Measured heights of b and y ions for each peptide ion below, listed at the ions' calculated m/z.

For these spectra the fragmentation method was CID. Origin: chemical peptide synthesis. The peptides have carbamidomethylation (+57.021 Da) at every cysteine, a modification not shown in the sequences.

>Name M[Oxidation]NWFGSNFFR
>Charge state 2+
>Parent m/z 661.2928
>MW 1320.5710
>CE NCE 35
#;M/Z;Height;Annotation
1;262.086;17;b2
2;322.187;10;y2
3;364.180;1;y6^2
4;448.165;52;b3
5;469.256;8;y3
6;530.754;4;y8^2
7;583.299;11;y4
8;587.775;1;y9^2
9;595.233;21;b4
10;652.255;23;b5
11;670.331;12;y5
12;727.352;79;y6
13;739.287;2;b6
14;853.330;2;b7
15;874.421;100;y7
16;1000.398;5;b8
17;1060.500;28;y8
18;1147.467;4;b9
19;1174.543;2;y9

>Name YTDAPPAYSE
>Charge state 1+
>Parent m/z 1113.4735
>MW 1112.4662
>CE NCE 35
#;M/Z;Height;Annotation
1;380.145;1;b3
2;398.156;1;y3
3;451.182;1;b4
4;469.193;1;y4
5;548.235;2;b5
6;566.246;4;y5
7;645.288;5;b6
8;663.298;100;y6
9;716.325;7;b7
10;734.336;8;y7
11;849.362;2;y8
12;879.388;42;b8
13;950.410;1;y9
14;966.420;10;b9

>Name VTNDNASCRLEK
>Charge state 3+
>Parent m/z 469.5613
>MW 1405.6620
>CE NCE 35
#;M/Z;Height;Annotation
1;147.113;1;y1
2;195.123;2;y3^2
3;201.123;8;b2
4;273.174;1;y4^2
5;276.155;1;y2
6;315.166;5;b3
7;353.189;2;y5^2
8;389.239;2;y3
9;430.193;2;b4
10;432.224;3;y7^2
11;489.245;6;y8^2
12;544.236;1;b5
13;545.341;1;y4
14;546.759;5;y9^2
15;566.264;7;b10^2
16;603.780;100;y10^2
17;615.273;1;b6
18;630.786;7;b11^2
19;654.304;51;y11^2
20;702.305;1;b7
21;705.371;1;y5
22;792.403;1;y6
23;863.440;1;y7
24;977.483;1;y8
25;1018.437;1;b9
26;1131.521;1;b10